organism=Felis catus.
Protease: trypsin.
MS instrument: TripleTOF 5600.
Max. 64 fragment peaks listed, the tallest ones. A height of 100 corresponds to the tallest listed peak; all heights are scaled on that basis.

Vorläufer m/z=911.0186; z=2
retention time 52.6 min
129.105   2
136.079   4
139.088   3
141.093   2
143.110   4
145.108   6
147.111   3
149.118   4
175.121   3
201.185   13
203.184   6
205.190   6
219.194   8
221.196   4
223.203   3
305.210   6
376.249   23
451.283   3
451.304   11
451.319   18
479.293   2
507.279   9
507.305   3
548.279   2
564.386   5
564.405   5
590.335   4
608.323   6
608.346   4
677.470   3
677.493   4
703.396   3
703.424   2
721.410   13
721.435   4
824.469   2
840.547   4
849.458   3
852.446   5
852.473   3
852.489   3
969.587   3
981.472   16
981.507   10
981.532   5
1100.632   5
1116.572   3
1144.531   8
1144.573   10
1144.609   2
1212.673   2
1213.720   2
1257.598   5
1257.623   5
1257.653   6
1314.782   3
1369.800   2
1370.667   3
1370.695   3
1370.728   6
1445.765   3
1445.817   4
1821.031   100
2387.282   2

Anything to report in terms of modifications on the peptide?
Yes, record an iTRAQ 8-plex tag on the N-terminus and an iTRAQ 8-plex tag on K10.

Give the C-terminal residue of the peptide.
The residue is lysine (K).

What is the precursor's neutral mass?
1820.023 Da = 2 × (m/z − 1.00728).

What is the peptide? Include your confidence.
[iTRAQ8plex]-AMTLMEYLIK[iTRAQ8plex]
Confidence: very high

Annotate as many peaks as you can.
b1 376.249, y1 451.319, b4 721.410, b7 1144.573, b6 981.507, b8 1257.653, b9 1370.728, y6 1100.632, y2 564.405, b3 608.346, b3-H2O 590.335, y4 840.547, y3 677.493, y9 1445.817, b5 852.473, y8 1314.782, y5 969.587, a7 1116.572, y7 1213.720, a2 479.293, b4-H2O 703.424, a5 824.469

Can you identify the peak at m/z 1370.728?
The identity of the m/z 1370.728 peak is b9: the first 9 residues (AMTLMEYLI), charge 1+.